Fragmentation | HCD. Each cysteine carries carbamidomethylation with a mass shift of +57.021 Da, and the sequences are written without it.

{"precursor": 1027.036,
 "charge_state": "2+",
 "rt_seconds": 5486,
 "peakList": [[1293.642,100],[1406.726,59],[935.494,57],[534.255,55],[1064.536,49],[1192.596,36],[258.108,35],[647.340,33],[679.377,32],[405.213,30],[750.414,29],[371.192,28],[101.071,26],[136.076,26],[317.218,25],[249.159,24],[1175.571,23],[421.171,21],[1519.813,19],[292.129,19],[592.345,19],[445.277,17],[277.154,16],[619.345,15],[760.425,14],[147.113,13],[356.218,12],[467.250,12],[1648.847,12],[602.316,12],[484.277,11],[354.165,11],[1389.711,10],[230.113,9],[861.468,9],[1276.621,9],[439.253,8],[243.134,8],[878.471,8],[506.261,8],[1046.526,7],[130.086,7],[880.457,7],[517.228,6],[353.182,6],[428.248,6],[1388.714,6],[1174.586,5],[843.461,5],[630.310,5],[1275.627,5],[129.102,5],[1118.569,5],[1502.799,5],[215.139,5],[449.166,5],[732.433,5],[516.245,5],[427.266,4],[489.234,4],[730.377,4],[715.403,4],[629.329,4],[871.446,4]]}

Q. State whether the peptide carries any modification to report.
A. No modifications to list.

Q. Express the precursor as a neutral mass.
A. Taking the proton mass 1.00728 off the m/z and then multiplying by 2 gives 2052.057 Da.

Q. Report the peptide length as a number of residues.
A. 18 residues in total.

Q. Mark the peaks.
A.
ion	m/z
y12	1293.642
y13	1406.726
y9	935.494
b4	534.255
y10	1064.536
y11	1192.596
int QE	258.108
b5	647.340
y6	679.377
b3	405.213
y7	750.414
int QEL	371.192
Imm-Q	101.071
Imm-Y	136.076
y3	317.218
a2	249.159
int YQE	421.171
y14	1519.813
int YQ	292.129
y5	592.345
y4	445.277
b2	277.154
a5	619.345
b6	760.425
y1	147.113
int ELL	356.218
y15	1648.847
int QELL	484.277
y13-NH3	1389.711
int TQ	230.113
b7	861.468
y12-NH3	1276.621
int EL	243.134
y8	878.471
a4	506.261
y10-H2O	1046.526
y1-NH3	130.086
b4-NH3	517.228
int QEL-H2O	353.182
y4-NH3	428.248
y13-H2O	1388.714
y11-H2O	1174.586
b7-H2O	843.461
b5-NH3	630.310
y12-H2O	1275.627
y1-H2O	129.102
b9	1118.569
int LT	215.139
a6	732.433
b4-H2O	516.245
y4-H2O	427.266
b5-H2O	629.329

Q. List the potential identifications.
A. LYQELLTQEGQASFQGLK
Match probability: 99%
Competing matches: -

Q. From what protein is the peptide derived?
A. Apolipoprotein B-100 (APOB, P04114), residues 4151 to 4168.

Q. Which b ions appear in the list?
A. b2, b3, b4, b5, b6, b7 and b9.

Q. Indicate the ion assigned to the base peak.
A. The m/z 1293.642 peak is y12, meaning the last 12 residues (TQEGQASFQGLK), charge 1+.

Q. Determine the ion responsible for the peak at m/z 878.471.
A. The peak at m/z 878.471 belongs to y8, i.e. the last 8 residues (QASFQGLK), charge 1+.